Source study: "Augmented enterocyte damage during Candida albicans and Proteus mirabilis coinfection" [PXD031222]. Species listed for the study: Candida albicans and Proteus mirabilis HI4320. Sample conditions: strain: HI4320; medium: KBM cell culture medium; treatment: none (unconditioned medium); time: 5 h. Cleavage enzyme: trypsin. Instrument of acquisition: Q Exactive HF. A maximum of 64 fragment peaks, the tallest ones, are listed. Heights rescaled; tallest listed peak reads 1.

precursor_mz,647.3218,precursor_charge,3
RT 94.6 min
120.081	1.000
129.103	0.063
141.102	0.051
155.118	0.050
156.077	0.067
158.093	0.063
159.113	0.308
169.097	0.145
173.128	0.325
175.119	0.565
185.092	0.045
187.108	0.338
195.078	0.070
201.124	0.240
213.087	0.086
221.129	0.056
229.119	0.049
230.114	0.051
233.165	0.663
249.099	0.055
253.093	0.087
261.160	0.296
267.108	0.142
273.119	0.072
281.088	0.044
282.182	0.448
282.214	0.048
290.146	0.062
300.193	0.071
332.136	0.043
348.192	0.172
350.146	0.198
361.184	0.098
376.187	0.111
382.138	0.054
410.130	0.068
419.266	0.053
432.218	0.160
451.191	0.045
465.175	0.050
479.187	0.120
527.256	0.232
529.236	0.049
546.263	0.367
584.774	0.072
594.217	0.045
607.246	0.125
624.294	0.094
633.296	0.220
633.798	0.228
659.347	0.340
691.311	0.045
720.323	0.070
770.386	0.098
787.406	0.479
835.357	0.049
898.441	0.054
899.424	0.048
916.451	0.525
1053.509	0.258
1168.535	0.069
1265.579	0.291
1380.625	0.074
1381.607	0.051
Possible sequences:
1) VSLFIDPDHEQINAADR [very strong, 99%]
Modifications: none
Elemental formula: C84H130N24O29
Calculated mass: 1938.9436 Da
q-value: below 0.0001
Neutral mass: 1938.944 Da
Stretches of unproven order: V1-S2, F4-I5
Fragment matches:
| m/z | ion |
|---|---|
| 120.081 | imm. F |
| 233.165 | LF-CO internal |
| 175.119 | y1 |
| 916.451 | y8 |
| 787.406 | y7 |
| 282.182 | b3-H2O |
| 546.263 | y5 |
| 659.347 | y6 |
| 187.108 | b2 |
| 173.128 | SL-CO internal |
| 159.113 | a2 |
| 261.160 | LF internal |
| 1265.579 | y11 |
| 1053.509 | y9 |
| 201.124 | SL internal |
| 527.256 | y9++ |
| 633.798 | y11++ isotope |
| 633.296 | y11++ |
| 350.146 | PDH internal |
| 348.192 | SLF internal |
| 432.218 | y4 |
| 169.097 | b2-H2O |
| 267.108 | HE internal |
| 607.246 | PDHEQ internal |
| 479.187 | PDHE internal |
| 376.187 | FID internal |
| 770.386 | y7-NH3 |
| 361.184 | y3 |
| 624.294 | y11-H2O++ |
| 253.093 | DH internal |
| 213.087 | DP internal |
| 1380.625 | y12 |
| 273.119 | y2-NH3 |
| 584.774 | y10++ |
| 300.193 | b3 |
| 1168.535 | y10 |
| 158.093 | y1-NH3 |
| 290.146 | y2 |
| 249.099 | HE-H2O internal |
| 382.138 | DHE internal |
| 898.441 | y8-H2O |
| 465.175 | DPDH internal |
| 529.236 | y5-NH3 |
| 229.119 | ID internal |
| 899.424 | y8-NH3 |
| 185.092 | DP-CO internal |